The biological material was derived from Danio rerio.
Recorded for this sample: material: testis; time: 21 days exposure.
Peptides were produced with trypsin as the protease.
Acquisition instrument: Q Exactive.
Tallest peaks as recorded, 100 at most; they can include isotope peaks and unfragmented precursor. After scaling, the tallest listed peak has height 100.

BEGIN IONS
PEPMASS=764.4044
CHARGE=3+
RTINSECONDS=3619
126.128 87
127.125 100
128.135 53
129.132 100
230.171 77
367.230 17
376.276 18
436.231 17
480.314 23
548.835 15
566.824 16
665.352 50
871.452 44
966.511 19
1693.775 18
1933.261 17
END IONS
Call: (tmt)-HLFEDQNVLTSIC(cam)EK(tmt) - 90%
Molecular formula: C95[13C]8H165N23[15N]2O31S
Theoretical neutral mass: 2290.2033 Da
Share of listed intensity explained: 90%
Precursor neutral mass: 2290.191 Da
Residues whose order the peaks leave open: F3-D5, Q6-L9, T10-I12, C13-E14
Assigned peaks:
reporter: 126.13
reporter: 127.13
reporter: 128.14
reporter: 129.13
tag ion: 230.17
b1: 367.23
y1: 376.28
b5^2: 436.23
b2: 480.31
y3: 665.35
b5: 871.45
y6: 966.51